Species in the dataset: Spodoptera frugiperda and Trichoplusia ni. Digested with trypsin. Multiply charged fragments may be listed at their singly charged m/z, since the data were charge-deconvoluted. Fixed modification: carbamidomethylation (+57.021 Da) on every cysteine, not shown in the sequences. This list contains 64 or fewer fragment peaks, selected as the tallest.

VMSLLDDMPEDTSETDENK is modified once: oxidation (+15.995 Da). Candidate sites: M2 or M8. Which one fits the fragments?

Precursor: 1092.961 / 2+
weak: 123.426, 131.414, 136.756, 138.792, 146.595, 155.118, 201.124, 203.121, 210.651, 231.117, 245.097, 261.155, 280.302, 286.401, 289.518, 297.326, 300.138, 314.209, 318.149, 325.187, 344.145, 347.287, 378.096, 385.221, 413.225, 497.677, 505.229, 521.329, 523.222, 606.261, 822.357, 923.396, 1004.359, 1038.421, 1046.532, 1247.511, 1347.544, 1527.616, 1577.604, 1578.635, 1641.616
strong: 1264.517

M8 fits b2+ at 231.117, b3+ at 318.149 and y14+ at 1641.616; the alternative, M2, fails to. The site turns out to be M8: VMSLLDDM[Oxidation]PEDTSETDENK.

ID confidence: confident
Peak labels:
261.155  y2+
505.229  y4+
606.261  y5+
822.357  y7+
923.396  y8+
1038.421  y9+
1264.517  y11+
1641.616  y14+
231.117  b2+
318.149  b3+
1247.511  y11-NH3+
1577.604  y14-CH4SO+
300.138  b3-H2O+
413.225  b4-H2O+
203.121  a2+
201.124  int(SL)
245.097  int(M[Oxidation]P)
314.209  int(SLL)
344.145  int(LDD)
378.096  int(DDM[Oxidation])